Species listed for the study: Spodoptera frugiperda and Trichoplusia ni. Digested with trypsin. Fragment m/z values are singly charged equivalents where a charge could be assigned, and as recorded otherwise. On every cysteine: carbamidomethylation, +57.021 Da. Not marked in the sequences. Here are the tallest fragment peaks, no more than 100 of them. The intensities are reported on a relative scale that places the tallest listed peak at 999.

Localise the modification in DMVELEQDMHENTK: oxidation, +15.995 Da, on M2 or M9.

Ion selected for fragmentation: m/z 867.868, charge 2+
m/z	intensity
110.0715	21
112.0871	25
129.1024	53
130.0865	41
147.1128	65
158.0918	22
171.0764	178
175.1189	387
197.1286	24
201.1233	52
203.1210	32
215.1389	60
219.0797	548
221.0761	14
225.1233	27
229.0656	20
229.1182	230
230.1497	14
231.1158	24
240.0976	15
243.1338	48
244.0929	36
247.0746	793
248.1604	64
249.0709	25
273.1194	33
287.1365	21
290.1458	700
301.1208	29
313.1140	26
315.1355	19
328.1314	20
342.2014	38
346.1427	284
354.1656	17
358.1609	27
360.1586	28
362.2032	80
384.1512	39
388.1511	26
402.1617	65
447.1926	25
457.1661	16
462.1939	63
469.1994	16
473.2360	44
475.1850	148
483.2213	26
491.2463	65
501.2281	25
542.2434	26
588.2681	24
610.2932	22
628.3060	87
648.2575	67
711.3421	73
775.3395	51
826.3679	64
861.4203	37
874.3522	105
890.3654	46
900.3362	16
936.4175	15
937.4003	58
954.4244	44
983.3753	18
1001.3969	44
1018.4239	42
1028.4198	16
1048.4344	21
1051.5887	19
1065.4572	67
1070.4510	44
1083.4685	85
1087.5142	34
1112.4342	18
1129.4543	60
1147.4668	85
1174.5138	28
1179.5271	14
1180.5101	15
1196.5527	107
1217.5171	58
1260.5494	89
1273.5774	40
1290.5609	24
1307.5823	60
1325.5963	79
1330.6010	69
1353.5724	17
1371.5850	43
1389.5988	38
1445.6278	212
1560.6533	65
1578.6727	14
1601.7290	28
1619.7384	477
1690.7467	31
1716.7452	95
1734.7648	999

The peptide is DMVELEQDM[+15.9949]HENTK; the site is M9. b2 at 247.0746, b3 at 346.1427 and b4 at 475.1850 can be explained by M9 but not by M2.

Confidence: 99%
Identified fragments: y1 (147.1128) | y2 (248.1604) | y3 (362.2032) | y4 (491.2463) | y5 (628.3060) | y6 (775.3395) | y7 (890.3654) | y8 (1018.4239) | y9 (1147.4668) | y10 (1260.5494) | y11 (1389.5988) | b2 (247.0746) | b3 (346.1427) | b4 (475.1850) | b5 (588.2681) | y1-H2O (129.1024) | y1-NH3 (130.0865) | y2-H2O (230.1497) | y4-H2O (473.2360) | y5-H2O (610.2932) | y6-CH4SO (711.3421) | y7-CH4SO (826.3679) | y8-CH4SO (954.4244) | y8-NH3 (1001.3969) | y9-CH4SO (1083.4685) | y9-H2O (1129.4543) | y10-CH4SO (1196.5527) | y11-CH4SO (1325.5963) | y11-H2O (1371.5850) | b2-H2O (229.0656) | b3-H2O (328.1314) | a2 (219.0797) | a4 (447.1926) | internal-VEL (342.2014) | internal-MVE (360.1586) | imm H (110.0715)